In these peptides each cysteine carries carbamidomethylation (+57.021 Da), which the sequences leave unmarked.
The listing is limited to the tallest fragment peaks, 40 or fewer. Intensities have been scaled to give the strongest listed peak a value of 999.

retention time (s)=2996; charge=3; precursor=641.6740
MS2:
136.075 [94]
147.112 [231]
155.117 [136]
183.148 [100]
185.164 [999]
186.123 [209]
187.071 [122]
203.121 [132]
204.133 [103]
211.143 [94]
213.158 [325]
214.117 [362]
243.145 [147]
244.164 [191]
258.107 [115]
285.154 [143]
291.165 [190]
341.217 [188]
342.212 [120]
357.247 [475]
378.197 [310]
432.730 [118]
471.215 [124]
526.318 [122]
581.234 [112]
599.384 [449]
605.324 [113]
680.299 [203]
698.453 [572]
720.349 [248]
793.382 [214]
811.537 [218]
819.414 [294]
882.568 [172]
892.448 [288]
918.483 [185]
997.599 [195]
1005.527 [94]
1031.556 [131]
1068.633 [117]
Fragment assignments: 147.112 y1 +K, 204.133 y2 +G, 291.165 y3 +S, 378.197 y4 +S, 605.324 y6 +NL, 720.349 y7 +D, 819.414 y8 +V, 918.483 y9 +V, 213.158 b2 +LV, 793.382 b7, 892.448 b8 +V, 1005.527 b9 +I, 186.123 y2-H2O, 185.164 a2, 187.071 internal EG, 341.217 internal QVI
Hits:
1. LVEEGHQVIVVDNLSSGK	99%
Chemical formula: C83H139N23O29
Error: -5.6 ppm
Backbone bonds with an ion: 11 of 17
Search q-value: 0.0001
Precursor neutral mass: 1922.000 Da
Order not fixed by the main ion series: L1-V2, E3-Q7, N13-L14

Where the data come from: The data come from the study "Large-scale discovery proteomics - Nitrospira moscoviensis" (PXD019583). Sample species: Nitrospira moscoviensis. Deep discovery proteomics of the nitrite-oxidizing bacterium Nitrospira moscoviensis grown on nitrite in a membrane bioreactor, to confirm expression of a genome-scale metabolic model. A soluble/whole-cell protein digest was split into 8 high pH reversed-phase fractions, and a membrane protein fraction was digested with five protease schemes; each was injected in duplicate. Sample conditions: run type: fraction series; strain: M-1; genome: NZ_CP011801.1; material: cells; medium: NOB mineral salts medium with nitrite; setting: membrane bioreactor, steady state; extract: soluble protein fraction, high pH reversed-phase fractionated; fraction: high pH fraction 4. The protease here was trypsin. Instrument: Q Exactive.